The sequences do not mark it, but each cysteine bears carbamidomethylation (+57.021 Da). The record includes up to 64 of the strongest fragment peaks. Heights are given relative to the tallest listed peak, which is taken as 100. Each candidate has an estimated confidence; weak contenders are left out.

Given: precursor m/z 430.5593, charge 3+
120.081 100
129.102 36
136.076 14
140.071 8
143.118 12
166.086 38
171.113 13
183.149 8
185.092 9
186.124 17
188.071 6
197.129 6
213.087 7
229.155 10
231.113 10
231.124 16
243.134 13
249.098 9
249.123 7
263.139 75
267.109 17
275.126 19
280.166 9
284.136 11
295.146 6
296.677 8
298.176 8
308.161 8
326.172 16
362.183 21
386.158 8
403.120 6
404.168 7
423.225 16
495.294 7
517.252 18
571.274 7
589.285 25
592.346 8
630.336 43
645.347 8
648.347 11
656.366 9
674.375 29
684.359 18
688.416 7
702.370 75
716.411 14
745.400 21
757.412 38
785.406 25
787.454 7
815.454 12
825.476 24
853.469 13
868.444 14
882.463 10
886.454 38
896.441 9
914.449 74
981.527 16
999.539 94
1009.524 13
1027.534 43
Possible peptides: {"(pyro)-QTIGKHHELPF": "99%"}
Modified residues: cyclisation to pyroglutamate on the N-terminus | Calculated mass: 1288.6564 Da | Error: -0.3 ppm | Share of listed intensity explained: 52% | Protein match: C-type lectin domain-containing protein (clec-209, G5EBG4) | Taxon: Caenorhabditis elegans | Residues whose order the peaks leave open: Q1-T2, G4-H6
Peak annotations:
120.081 → Imm-F
999.539 → a9
263.139 → y2
914.449 → b8
1027.534 → b9
630.336 → b6-H2O
166.086 → y1
757.412 → a7
886.454 → a8
785.406 → b7
517.252 → internal HHEL
326.172 → b3
1009.524 → b9-H2O
648.347 → b6
185.092 → a2
896.441 → b8-H2O
308.161 → b3-H2O
386.158 → internal HHE-H2O
298.176 → a3
404.168 → internal HHE
213.087 → b2

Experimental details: The sample is from Caenorhabditis elegans. The sample: strain: syp-4::ha(ie29); gfp::cosa-1(meIs8); genotype: HA-tagged SYP-4, GFP-tagged COSA-1; material: meiotic nuclei from germline; time: young adult (48 hours after L1); medium: peptone-enriched nematode growth medium with E. coli OP50; treatment: bait: anti-HA antibody (SYP-4::HA); extract: anti-HA immunoprecipitation, in-gel digestion. The protease used was chymotrypsin.